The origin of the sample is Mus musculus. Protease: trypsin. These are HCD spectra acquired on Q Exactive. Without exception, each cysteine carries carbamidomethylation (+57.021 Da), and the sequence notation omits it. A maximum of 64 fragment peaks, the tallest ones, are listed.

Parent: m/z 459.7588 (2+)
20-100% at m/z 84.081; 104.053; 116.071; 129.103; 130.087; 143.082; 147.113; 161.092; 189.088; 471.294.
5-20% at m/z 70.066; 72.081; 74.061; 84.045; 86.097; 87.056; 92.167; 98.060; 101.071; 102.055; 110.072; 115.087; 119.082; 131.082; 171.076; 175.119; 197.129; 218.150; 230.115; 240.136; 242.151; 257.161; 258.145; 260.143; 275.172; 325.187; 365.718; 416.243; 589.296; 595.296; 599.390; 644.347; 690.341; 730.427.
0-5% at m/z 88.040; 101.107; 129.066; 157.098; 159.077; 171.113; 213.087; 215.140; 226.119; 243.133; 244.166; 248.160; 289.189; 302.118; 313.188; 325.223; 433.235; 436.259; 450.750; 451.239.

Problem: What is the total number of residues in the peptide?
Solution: It has 8 residues.

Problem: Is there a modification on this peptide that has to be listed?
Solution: No, there is none to report.

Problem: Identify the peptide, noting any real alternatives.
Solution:
1) STMKPVQK [99%]

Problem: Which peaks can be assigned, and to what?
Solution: 70.066 = P immonium; 72.081 = V immonium; 74.061 = T immonium; 84.045 = Q-NH3 immonium; 84.081 = K-NH3 immonium; 101.071 = Q immonium; 101.107 = K immonium; 104.053 = M immonium; 129.103 = y1-H2O; 130.087 = y1-NH3; 147.113 = y1; 161.092 = a2; 171.076 = b2-H2O; 189.088 = b2; 197.129 = int. PV; 257.161 = y2-H2O; 258.145 = y2-NH3; 260.143 = int. MK; 275.172 = y2; 302.118 = b3-H2O; 325.187 = int. PVQ; 325.223 = int. KPV; 365.718 = y6^2; 416.243 = y7^2; 450.750 = p-H2O^2; 471.294 = y4; 599.390 = y5; 644.347 = b6; 730.427 = y6

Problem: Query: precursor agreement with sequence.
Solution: The m/z calculates to 459.7575, so the error is +2.8 ppm.

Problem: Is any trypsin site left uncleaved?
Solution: None.

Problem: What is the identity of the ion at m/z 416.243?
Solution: It is y7^2 at m/z 416.243: the last 7 residues (TMKPVQK), charge 2+.

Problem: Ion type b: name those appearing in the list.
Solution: b2 and b6.